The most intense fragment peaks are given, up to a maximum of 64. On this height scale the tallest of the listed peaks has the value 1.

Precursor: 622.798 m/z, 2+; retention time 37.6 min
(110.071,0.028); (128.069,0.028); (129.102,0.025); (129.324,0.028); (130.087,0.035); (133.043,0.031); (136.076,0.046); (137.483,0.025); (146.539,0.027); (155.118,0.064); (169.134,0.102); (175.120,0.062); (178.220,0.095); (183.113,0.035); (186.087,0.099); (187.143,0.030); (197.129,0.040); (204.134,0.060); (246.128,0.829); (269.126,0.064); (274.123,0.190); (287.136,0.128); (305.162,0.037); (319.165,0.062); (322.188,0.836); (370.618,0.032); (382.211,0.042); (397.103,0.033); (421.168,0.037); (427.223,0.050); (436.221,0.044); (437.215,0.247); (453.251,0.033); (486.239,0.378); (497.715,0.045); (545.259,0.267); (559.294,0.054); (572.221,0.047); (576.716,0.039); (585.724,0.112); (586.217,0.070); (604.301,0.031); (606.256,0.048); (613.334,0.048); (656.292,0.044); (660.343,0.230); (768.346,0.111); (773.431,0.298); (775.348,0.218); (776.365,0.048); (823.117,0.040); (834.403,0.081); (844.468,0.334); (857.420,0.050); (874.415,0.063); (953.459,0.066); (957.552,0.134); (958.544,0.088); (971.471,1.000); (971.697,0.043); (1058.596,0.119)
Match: C[Carbamidomethyl]LPVTEPEN[Deamidated]GK
Match probability: 0.98
Close rivals: none
Mods: carbamidomethylation on C1 and deamidation on N9
Molecular formula: C52H85N13O20S
Calculated mass: 1243.5755 Da
Backbone bonds with an ion: 6 of 10
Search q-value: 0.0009
Order not fixed by the main ion series: C1-L2, T5-E6, P7-E8, G10-K11
Peaks accounted for: 129.102 y1-H2O, 130.087 y1-NH3, 133.043 a1, 169.134 int. PV-CO, 197.129 int. PV, 204.134 y2, 246.128 a2, 274.123 b2, 319.165 y3, 486.239 y9^2+, 545.259 y5, 656.292 y6-H2O, 775.348 y7, 874.415 y8, 953.459 y9-H2O, 971.471 y9

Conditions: Proteins were cut into peptides with trypsin. The fragmentation method was HCD, and the measurements were made on Orbitrap Fusion Lumos.